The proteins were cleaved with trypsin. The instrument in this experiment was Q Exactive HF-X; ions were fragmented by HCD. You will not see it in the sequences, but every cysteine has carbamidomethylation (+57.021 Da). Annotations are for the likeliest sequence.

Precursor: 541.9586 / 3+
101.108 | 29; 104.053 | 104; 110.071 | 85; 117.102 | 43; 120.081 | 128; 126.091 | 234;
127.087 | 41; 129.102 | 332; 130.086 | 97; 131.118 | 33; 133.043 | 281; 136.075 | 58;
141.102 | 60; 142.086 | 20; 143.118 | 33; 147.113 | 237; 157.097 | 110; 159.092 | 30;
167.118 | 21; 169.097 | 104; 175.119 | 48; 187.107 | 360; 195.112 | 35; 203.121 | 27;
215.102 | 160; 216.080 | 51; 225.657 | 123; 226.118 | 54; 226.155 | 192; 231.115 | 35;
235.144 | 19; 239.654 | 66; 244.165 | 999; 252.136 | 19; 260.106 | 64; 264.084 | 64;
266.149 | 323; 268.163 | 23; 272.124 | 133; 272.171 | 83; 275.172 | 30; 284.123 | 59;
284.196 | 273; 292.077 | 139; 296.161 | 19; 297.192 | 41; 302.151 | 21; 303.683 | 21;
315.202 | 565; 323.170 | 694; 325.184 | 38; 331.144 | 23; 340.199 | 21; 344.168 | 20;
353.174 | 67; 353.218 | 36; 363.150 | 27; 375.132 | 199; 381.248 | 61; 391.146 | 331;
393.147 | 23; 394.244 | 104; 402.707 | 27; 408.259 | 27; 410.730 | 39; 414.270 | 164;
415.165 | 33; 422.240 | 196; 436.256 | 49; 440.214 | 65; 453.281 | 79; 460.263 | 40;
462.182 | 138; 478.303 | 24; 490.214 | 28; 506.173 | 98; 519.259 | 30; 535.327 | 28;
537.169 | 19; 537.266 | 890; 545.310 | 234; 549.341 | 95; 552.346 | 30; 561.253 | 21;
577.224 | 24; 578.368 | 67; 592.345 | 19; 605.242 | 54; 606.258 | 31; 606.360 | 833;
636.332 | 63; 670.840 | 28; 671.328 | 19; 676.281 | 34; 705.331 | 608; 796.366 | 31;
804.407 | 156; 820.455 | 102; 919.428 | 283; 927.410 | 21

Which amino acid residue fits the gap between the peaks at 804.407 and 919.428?
With a residue mass of 115.027, aspartate (D) matches the gap of 115.021.

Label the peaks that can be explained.
244.165 = y2; 537.266 = int. PPAGVD; 606.360 = b6; 323.170 = int. PPAG; 315.202 = y3; 187.107 = int. VD-CO; 129.102 = y1-H2O; 391.146 = int. VCM; 266.149 = int. PPA; 919.428 = y8; 133.043 = Imm-C(cam); 284.196 = b2; 147.113 = y1; 545.310 = y5; 126.091 = Imm-K(ac)-NH3; 375.132 = int. DVC; 422.240 = int. PPAGV; 226.155 = y2-H2O; 414.270 = y4; 215.102 = int. VD; 804.407 = y7; 292.077 = int. CM; 462.182 = int. CMVA; 272.124 = int. GVD; 157.097 = int. GV; 169.097 = int. PA; 104.053 = Imm-M; 820.455 = b8; 506.173 = int. DVCM; 130.086 = y1-NH3; 549.341 = b5; 353.174 = y6^2; 578.368 = a6; 239.654 = b4^2; 440.214 = int. PAGVD; 264.084 = int. CM-CO; 260.106 = int. VC; 381.248 = b3; 141.102 = int. PA-CO; 226.118 = int. PAG; 436.256 = int. K[Acetyl]PPA; 297.192 = y3-H2O; 460.263 = b9^2; 410.730 = b8^2; 325.184 = int. PAGV; 353.218 = b7^2; 195.112 = int. PP; 231.115 = int. MV; 143.118 = Imm-K(ac); 275.172 = b5^2; 101.108 = Imm-K; 670.840 = y13^2; 490.214 = int. VCMV; 402.707 = y7^2; 203.121 = int. MV-CO; 478.303 = b4; 268.163 = int. K[Acetyl]P; 167.118 = int. PP-CO; 302.151 = int. MVA; 303.683 = b6^2

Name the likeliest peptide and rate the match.
IK[Acetyl]PPAGVDVCMVAPK
Match confidence: 98%
Alternative assignments: none

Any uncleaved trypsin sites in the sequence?
None were missed.

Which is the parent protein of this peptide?
Ketol-acid reductoisomerase (NADP(+)) 1 (ilvC1, Q9Z565), residues 117 to 131.

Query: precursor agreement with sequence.
Referenced to the computed m/z of 541.9581, the error is +1.0 ppm.

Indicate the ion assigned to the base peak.
The ion observed at m/z 244.165 is y2. It represents the last 2 residues (PK), charge 1+.